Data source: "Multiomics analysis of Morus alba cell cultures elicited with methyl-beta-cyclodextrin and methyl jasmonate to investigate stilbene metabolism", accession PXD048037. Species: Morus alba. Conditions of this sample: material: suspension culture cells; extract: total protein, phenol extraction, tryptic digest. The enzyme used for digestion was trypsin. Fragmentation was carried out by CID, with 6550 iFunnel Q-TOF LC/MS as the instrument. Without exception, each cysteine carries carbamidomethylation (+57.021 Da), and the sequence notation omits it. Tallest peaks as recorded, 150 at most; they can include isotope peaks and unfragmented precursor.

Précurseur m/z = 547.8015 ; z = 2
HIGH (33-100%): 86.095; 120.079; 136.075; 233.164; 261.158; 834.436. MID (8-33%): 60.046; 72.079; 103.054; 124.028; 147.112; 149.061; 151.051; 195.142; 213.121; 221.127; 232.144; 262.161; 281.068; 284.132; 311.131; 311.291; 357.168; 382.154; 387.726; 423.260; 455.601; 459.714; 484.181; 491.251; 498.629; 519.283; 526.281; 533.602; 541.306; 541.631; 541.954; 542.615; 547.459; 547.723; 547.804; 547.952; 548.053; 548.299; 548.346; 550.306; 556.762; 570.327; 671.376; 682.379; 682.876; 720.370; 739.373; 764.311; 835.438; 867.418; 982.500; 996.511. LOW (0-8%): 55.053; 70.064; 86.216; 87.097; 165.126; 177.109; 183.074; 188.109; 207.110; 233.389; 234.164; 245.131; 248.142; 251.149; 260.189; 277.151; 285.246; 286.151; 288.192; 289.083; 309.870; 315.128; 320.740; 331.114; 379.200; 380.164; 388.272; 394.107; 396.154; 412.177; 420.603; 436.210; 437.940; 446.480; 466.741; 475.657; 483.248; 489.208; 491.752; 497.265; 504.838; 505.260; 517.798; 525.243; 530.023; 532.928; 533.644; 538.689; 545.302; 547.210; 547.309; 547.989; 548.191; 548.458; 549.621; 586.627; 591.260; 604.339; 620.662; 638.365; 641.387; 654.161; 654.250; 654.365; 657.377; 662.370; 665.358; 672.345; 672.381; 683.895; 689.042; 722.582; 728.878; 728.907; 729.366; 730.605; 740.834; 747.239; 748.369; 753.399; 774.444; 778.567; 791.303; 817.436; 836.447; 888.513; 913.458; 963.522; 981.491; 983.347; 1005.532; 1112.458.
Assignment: LFYTFYLK 90%; else IFYTFYLK 10%
Modified residues: none
Theoretical neutral mass: 1093.5848 Da
Precursor mass error: +3.3 ppm
Neutral mass: 1093.588 Da
Marked peaks (top candidate):
y1: 147.112
y3: 423.260
y4: 570.327
y5: 671.376
y6: 834.436
y7: 981.491
y7++: 491.251
b2: 261.158
b5: 672.345
y4-NH3++: 277.151
a2: 233.164
immonium L/I: 86.095
immonium F: 120.079
immonium Y: 136.075
immonium L/I M+1: 87.097
b2 M+1: 262.161
y7++ M+1: 491.752
y5 M+1: 672.381
y6 M+1: 835.438
y6 M+2: 836.447